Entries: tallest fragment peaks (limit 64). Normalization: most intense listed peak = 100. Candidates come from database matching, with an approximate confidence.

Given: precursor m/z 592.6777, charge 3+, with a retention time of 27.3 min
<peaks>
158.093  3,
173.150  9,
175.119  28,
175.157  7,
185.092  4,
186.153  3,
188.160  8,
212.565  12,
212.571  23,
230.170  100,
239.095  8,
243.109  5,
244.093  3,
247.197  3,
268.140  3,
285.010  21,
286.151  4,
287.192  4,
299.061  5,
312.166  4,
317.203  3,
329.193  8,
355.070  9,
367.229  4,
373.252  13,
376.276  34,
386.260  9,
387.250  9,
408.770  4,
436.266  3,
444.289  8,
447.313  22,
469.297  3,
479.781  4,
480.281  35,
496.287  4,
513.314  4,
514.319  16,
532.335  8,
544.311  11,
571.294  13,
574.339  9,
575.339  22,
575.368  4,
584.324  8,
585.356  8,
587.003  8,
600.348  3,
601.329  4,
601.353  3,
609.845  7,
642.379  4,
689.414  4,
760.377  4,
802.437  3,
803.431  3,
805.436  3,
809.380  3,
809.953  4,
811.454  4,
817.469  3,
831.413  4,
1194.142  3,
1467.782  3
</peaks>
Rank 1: [TMT6plex]-K[TMT6plex]GEAN[Deamidated]QNQAK[TMT6plex]
P(correct): 0.98
PTMs: a TMT 6/10/11-plex tag on the N-terminus, a TMT 6/10/11-plex tag on K1, deamidation on N5 and a TMT 6/10/11-plex tag on K10 | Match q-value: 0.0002 | From protein: Ribosome-binding protein 1 (Rrbp1, Q99PL5) | Organism: Mus musculus | Neutral mass: 1775.011 Da | Order taken from the database: K1-E3, A4-N5
Assigned peaks:
- 230.170: whole tag
- 376.276: y1
- 387.250: b3^2+
- 447.313: y2
- 480.281: b5^2+
- 544.311: b6^2+
- 575.368: y3
- 587.003: prec-17^3+
- 601.329: b7^2+
- 689.414: y4
- 817.469: y5

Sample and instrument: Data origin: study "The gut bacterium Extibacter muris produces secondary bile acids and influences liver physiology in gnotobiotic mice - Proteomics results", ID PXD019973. The sample was obtained from Mus musculus. The sample: material: liver. Enzymatic digestion was performed using trypsin. The mass spectrometer used for acquisition was Q Exactive HF.